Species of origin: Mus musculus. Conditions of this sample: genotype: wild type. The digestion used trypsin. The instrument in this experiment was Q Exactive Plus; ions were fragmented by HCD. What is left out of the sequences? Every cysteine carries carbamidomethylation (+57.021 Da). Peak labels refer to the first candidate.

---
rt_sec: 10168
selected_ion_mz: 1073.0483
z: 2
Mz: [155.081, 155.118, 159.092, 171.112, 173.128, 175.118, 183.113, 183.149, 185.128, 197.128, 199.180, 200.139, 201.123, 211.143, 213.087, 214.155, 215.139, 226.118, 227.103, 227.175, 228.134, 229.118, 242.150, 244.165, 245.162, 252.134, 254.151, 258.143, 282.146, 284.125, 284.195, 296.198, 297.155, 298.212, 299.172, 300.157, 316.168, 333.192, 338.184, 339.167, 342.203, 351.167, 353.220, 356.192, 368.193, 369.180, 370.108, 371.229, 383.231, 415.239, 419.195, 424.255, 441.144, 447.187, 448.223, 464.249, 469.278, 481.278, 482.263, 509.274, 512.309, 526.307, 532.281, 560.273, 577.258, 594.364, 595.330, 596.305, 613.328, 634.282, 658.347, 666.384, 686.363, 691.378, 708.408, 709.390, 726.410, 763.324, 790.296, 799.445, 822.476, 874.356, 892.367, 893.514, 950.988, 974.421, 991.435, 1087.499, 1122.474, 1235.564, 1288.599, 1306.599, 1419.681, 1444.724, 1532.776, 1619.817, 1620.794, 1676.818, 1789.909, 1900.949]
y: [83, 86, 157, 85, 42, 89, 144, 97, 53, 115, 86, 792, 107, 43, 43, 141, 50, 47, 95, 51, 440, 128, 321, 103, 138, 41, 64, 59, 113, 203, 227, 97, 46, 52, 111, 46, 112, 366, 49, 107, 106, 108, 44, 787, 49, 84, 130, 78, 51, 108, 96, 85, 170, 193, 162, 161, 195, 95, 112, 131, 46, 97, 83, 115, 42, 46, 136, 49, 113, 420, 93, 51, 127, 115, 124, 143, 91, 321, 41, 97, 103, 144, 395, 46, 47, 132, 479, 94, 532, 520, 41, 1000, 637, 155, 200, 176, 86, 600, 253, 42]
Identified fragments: 333.192 [y2 +WK], 448.223 [y3 +D], 577.258 [y4 +E], 634.282 [y5 +G], 763.324 [y6 +E], 892.367 [y7 +E], 991.435 [y8 +V], 1122.474 [y9 +M], 1235.564 [y10 +L], 1306.599 [y11 +A], 1419.681 [y12 +I], 1532.776 [y13 +L], 1676.818 [y15 +GS], 1789.909 [y16 +L], 228.134 [b2 +NI], 356.192 [b3 +Q], 469.278 [b4 +L], 613.328 [b6 +GS], 726.410 [b7 +L], 316.168 [y2-NH3], 874.356 [y7-H2O], 1288.599 [y11-H2O], 1900.949 [y17-NH3], 338.184 [b3-H2O], 339.167 [b3-NH3], 509.274 [b5-NH3], 596.305 [b6-NH3], 708.408 [b7-H2O], 709.390 [b7-NH3], 822.476 [b8-NH3], 893.514 [b9-NH3], 200.139 [a2], 171.112 [LG internal], 173.128 [SL-CO internal], 183.113 [SL-H2O internal], 185.128 [IA internal], 199.180 [LI-CO internal], 201.123 [SL internal], 214.155 [IQ-CO internal], 227.175 [LI internal], 229.118 [VE internal], 242.150 [IQ internal], 258.143 [LGS internal], 298.212 [LIA internal], 299.172 [QLG internal], 371.229 [LGSL internal], 415.239 [ALMV internal], 159.092 [imm(W)]
Proposed sequence: NIQLGSLIALMVEEGEDWK
Estimated probability: 0.99
PTMs: none
Monoisotopic mass: 2144.0824 Da
Matched intensity: 69%
Cleavages seen: 15 of 18
Observed mass: 2144.082 Da